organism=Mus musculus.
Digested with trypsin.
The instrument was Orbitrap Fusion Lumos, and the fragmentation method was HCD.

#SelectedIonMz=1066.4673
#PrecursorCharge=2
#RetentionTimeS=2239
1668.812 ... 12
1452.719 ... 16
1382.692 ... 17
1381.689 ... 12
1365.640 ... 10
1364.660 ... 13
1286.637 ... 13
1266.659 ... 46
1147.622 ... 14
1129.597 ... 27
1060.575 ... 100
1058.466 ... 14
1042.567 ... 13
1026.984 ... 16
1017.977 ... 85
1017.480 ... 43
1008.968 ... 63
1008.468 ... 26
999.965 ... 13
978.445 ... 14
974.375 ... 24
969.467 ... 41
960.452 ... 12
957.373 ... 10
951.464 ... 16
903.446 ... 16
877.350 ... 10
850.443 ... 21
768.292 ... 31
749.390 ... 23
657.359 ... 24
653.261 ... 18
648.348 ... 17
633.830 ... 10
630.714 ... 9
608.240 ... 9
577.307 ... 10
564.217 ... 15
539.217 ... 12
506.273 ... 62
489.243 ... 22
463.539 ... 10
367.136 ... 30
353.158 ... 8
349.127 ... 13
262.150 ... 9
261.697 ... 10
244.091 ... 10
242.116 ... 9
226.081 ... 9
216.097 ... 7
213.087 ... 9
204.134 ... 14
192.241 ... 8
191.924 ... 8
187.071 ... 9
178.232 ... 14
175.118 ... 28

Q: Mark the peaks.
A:
y1	175.118
y2	262.150
y4	506.273
y5	577.307
y6	648.348
y7	749.390
y8	850.443
y10	1060.575
y12	1364.660
y18^2	1008.968
b3	367.136
b6	653.261
b7	768.292
y4-17	489.243
y10-18	1042.567
y11-98	1129.597
y12-98	1266.659
y12-98^2	633.830
y13-98	1381.689
y14-98	1452.719
b3-18	349.127
b5-18	564.217
b9-98	974.375
prec-98^2	1017.480
AD internal	187.071
SQ internal	216.097
HSQ internal	353.158
prec-98^2 M+1	1017.977
y13-98 M+1	1382.692

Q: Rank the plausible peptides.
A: DNHSQADHS(+79.97)PLTTAAPFSR - 99%

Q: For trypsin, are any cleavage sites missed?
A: No site was missed.

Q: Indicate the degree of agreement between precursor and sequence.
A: With a calculated m/z of 1066.4633, the error comes to +3.8 ppm.

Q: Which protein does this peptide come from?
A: SH3 domain-binding protein 1 (Sh3bp1, P55194), residues 254 to 272; it is shared, with other genes numbering 1.

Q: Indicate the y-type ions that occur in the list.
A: y1, y2, y4, y5, y6, y7, y8, y10, y12 and y18.